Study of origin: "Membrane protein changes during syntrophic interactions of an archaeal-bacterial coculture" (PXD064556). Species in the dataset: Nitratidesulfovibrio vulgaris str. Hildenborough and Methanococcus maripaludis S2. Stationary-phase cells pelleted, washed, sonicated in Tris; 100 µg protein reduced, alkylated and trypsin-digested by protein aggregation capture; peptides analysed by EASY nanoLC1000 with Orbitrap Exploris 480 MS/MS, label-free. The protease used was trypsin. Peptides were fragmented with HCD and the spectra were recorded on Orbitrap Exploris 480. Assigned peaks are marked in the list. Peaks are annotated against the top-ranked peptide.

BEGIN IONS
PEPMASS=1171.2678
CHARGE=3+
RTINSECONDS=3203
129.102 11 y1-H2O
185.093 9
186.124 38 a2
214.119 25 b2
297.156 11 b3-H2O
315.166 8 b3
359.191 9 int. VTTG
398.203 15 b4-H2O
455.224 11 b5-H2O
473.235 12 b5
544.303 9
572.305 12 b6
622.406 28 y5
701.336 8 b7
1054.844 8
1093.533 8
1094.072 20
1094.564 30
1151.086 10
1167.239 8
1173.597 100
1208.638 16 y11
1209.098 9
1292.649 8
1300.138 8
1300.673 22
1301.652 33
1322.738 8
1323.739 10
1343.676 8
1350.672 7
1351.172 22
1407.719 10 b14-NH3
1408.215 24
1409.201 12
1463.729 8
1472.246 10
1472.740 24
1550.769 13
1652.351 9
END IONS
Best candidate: NVTTGVELTGQNLPDFMMEILNNGGLMPHLKK
Assignment confidence: 0.60
Other possibilities: none close